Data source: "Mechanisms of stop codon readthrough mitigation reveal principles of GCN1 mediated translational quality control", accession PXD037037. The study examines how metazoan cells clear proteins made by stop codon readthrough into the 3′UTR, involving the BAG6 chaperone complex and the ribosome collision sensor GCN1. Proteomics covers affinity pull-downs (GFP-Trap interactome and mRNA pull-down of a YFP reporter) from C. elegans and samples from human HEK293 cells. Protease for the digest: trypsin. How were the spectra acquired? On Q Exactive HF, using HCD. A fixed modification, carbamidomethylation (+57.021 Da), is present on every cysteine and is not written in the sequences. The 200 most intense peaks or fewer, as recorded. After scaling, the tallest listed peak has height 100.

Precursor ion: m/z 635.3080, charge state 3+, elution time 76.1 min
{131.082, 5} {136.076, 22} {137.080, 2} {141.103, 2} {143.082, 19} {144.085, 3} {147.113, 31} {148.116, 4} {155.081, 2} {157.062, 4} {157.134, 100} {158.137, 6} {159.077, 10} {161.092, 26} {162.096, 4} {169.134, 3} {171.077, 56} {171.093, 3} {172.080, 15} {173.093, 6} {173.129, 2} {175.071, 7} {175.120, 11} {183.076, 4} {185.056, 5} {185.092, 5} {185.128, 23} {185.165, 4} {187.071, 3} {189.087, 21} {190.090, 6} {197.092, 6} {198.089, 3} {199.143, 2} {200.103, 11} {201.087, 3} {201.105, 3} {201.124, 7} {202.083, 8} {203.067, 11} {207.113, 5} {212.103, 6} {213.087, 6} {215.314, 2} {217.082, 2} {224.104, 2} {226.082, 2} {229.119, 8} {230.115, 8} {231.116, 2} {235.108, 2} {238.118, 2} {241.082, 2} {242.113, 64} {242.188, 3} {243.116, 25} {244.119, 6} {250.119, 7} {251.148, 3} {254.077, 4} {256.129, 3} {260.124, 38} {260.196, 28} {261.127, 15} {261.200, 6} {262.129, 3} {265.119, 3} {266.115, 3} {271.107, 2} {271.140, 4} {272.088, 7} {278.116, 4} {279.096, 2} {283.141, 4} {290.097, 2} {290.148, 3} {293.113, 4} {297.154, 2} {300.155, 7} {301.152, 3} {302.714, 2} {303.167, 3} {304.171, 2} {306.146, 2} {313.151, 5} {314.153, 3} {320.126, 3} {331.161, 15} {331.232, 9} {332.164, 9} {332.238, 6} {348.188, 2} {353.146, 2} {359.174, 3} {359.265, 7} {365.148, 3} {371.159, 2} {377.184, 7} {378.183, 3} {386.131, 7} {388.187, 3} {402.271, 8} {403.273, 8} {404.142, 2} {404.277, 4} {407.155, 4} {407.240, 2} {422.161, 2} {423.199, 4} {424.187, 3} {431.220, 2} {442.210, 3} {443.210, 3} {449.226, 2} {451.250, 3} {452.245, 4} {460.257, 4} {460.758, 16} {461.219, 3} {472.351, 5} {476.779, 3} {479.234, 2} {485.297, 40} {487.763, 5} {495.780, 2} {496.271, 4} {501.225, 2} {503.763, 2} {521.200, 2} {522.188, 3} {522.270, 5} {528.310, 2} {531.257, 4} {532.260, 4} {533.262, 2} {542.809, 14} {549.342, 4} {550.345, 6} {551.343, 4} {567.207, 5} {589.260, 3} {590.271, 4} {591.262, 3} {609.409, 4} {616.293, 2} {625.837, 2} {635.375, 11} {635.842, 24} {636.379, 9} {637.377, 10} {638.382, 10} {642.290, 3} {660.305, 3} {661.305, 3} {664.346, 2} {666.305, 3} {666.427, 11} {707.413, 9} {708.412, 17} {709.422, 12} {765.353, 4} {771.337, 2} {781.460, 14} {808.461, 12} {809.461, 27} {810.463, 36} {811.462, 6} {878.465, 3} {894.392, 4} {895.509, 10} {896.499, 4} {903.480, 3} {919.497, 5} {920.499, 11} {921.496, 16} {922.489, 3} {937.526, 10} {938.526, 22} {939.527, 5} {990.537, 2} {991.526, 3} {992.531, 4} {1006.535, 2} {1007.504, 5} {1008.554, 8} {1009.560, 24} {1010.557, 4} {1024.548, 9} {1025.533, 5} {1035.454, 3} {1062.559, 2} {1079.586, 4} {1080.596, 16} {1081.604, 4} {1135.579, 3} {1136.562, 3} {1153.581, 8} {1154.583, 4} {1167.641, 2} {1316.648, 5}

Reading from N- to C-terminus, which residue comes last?
That is lysine (K).

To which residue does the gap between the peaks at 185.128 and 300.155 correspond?
The spacing comes out at 115.027. That corresponds to aspartate (D), residue mass 115.027.

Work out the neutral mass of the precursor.
1902.902 Da = 3 × (m/z − 1.00728).

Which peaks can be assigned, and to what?
136.076	immonium Y
137.080	immonium Y isotope
147.113	y1
148.116	y1 isotope
157.134	a2
158.137	a2 isotope
185.128	b2
242.188	y2-H2O
260.196	y2
261.200	y2 isotope
272.088	internal-DSS-H2O
290.097	internal-DSS
300.155	b3
359.265	y3
365.148	internal-SNY
404.142	internal-DSSN
407.155	internal-NYE
407.240	internal-GHLV
423.199	internal-N[Deamidated]GHL
472.351	y4
503.763	y9-H2O++
609.409	y5
666.427	y6
781.460	y7
878.465	y8-NH3
895.509	y8
1006.535	y9-H2O
1007.504	y9-NH3
1024.548	y9
1135.579	y10-H2O
1136.562	y10-NH3
1153.581	y10
1154.583	y10 isotope
1316.648	y11

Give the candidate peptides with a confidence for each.
AIDSSNYEENN[Deamidated]GHLVIK - almost certain

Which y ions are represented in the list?
y1, y2, y3, y4, y5, y6, y7, y8, y9, y10 and y11.

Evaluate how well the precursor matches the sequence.
m/z calculated: 635.3059. Resulting error: +3.3 ppm.

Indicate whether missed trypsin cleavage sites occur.
None present.

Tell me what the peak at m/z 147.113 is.
m/z 147.113 is assigned as y1, that is, the last residue (K), charge 1+.